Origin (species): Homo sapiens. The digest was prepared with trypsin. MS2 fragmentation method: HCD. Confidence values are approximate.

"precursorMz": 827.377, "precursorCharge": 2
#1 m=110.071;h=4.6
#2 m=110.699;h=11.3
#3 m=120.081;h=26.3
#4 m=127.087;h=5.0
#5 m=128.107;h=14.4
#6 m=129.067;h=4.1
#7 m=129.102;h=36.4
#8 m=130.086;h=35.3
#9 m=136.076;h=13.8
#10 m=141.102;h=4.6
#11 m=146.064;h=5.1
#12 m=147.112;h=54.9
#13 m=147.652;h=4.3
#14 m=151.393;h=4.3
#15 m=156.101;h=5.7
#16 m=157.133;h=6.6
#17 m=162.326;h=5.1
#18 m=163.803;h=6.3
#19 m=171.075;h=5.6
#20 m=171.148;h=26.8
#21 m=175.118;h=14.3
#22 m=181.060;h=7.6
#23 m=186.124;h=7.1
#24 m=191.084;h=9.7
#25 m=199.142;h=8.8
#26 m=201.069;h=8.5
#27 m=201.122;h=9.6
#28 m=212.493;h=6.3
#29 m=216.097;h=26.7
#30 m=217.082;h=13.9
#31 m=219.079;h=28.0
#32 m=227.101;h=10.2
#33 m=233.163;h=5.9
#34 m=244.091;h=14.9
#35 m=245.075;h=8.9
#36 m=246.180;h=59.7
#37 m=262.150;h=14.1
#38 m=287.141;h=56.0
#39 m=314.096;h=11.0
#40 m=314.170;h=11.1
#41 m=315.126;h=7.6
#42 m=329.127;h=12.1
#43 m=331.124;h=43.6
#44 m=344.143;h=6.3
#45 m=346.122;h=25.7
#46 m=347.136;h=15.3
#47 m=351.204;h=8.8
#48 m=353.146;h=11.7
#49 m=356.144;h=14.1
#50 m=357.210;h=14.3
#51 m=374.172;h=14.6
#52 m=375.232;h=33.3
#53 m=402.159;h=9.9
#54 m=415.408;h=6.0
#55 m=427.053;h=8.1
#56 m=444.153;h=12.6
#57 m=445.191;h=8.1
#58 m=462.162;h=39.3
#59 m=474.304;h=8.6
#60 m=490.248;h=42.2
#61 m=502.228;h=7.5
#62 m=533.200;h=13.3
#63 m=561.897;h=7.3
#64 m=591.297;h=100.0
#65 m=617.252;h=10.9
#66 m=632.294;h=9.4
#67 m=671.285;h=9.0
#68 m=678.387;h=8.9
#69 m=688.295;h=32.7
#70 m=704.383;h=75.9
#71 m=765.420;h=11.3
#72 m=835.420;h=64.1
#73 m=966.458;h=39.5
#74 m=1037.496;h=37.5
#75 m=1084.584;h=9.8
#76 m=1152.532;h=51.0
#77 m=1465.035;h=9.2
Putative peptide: [Acetyl]-IMSQDAMMITDEVK
Certainty: confident
Chemical formula: C68H116N16O25S3
Calculated mass: 1652.7460 Da
Bonds covered: 12 of 13
Source protein: Coiled-coil domain-containing protein 183 (CCDC183, Q5T5S1)
Location: 209-222
Measured neutral mass: 1652.739 Da
Order taken from the database: D11-E12
What each peak is:
* 147.112 = y1
* 246.180 = y2
* 490.248 = y4
* 591.297 = y5
* 704.383 = y6
* 835.420 = y7
* 966.458 = y8
* 1037.496 = y9
* 1152.532 = y10
* 156.101 = b1
* 287.141 = b2
* 374.172 = b3
* 502.228 = b4
* 617.252 = b5
* 688.295 = b6
* 129.102 = y1-H2O
* 130.086 = y1-NH3
* 357.210 = y3-H2O
* 128.107 = a1
* 191.084 = int. MS-CO
* 201.069 = int. MS-H2O
* 216.097 = int. SQ
* 217.082 = int. TD
* 219.079 = int. MS
* 244.091 = int. QD
* 245.075 = int. DE
* 315.126 = int. QDA
* 329.127 = int. MSQ-H2O
* 331.124 = int. SQD
* 344.143 = int. DEV
* 346.122 = int. TDE
* 347.136 = int. MSQ
* 402.159 = int. SQDA
* 445.191 = int. TDEV
* 462.162 = int. MSQD